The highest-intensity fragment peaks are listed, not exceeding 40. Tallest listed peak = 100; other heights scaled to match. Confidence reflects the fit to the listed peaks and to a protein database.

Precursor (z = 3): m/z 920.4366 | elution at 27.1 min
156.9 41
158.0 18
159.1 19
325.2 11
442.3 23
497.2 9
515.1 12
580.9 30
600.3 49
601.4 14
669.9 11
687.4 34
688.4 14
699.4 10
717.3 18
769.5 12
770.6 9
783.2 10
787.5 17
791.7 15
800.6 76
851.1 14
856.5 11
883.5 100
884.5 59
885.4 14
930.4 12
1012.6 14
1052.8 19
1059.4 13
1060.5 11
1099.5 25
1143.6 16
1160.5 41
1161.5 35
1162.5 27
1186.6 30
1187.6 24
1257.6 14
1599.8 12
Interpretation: KDAEAGGSQSQTPGSTASSEPVSPVQEK
Reliability: 90%
Modified residues: none; Elemental formula: C112H183N33O48; Calculated mass: 2758.2893 Da; Error: -0.5 ppm; Share of listed intensity explained: 73%; Protein: Rho GTPase-activating protein 32 (Arhgap32, Q811P8); Neutral mass: 2758.288 Da; Stretches of unproven order: K1-A5, G6-Q11, P13-T16, P21-V22, P24-K28
Peak annotations: 883.5 [y8], 800.6 [y16^2], 884.5 [y8 isotope], 600.3 [y5], 1160.5 [b12], 1161.5 [b12 isotope], 687.4 [y6], 580.9 [b12^2], 1186.6 [y11], 1099.5 [y10], 1187.6 [y11 isotope], 442.3 [y8^2], 787.5 [b17^2], 1143.6 [b12-NH3], 1257.6 [y12], 601.4 [y5 isotope], 851.1 [y17^2], 688.4 [y6 isotope], 1012.6 [y9], 1059.4 [b11], 515.1 [b5], 1599.8 [y16], 769.5 [y7-NH3], 497.2 [b5-H2O]

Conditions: The origin of the sample is Mus musculus. Conditions of this sample: strain: Swiss; material: brain synaptic membrane fraction; time: postnatal day 15. Protease for the digest: trypsin. Spectra were recorded on Orbitrap Fusion using HCD fragmentation. The fragment scans are low resolution (about ±0.5 m/z).